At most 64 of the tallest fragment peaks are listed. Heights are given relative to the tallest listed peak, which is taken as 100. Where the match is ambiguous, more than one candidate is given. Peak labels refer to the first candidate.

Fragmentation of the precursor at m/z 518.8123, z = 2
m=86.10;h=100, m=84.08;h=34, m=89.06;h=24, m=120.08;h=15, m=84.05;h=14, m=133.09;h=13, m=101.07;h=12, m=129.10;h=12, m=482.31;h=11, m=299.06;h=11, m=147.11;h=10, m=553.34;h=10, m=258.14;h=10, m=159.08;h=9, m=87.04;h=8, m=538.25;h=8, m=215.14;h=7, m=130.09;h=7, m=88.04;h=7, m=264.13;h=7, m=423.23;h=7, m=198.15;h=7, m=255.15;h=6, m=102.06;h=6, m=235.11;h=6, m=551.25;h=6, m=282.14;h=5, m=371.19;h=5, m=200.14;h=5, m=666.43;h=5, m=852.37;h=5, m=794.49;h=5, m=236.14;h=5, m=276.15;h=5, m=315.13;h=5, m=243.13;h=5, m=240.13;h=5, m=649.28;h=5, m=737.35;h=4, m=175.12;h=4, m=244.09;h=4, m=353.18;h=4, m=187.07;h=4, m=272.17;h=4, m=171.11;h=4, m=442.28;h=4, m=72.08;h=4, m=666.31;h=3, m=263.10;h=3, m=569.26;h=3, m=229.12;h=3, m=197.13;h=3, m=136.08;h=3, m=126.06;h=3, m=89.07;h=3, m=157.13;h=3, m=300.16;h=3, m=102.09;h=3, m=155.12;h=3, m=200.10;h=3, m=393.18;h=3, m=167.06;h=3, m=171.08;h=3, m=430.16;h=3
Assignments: 175.12 -> y1; 272.17 -> y2; 482.31 -> y4; 553.34 -> y5; 666.43 -> y6; 794.49 -> y7; 243.13 -> b2; 371.19 -> b3; 255.15 -> y2-NH3; 353.18 -> b3-H2O; 215.14 -> a2; 84.05 -> imm. E-H2O; 86.10 -> imm. L/I; 101.07 -> imm. Q; 102.06 -> imm. E
Ranked matches:
#1 IEQLAPLPR [0.99]
Formula: C47H81N13O13; Monoisotopic mass: 1035.6077 Da; Intensity explained: 39%; Backbone bonds with an ion: 6 of 8; Protein match: Multifunctional 2-oxoglutarate metabolism enzyme (kgd, A0R2B1); Protein positions: 1140-1148; Taxon: Mycolicibacterium smegmatis; Observed mass: 1035.610 Da; Order taken from the database: I1-E2, P6-L7

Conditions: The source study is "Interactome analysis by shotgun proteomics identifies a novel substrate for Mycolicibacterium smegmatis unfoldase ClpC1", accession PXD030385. The analysed material came from Mycolicibacterium smegmatis MC2 155. The sample: strain: MC2155; treatment: anti-FLAG co-immunoprecipitation. Digested with trypsin. The data come from Q Exactive.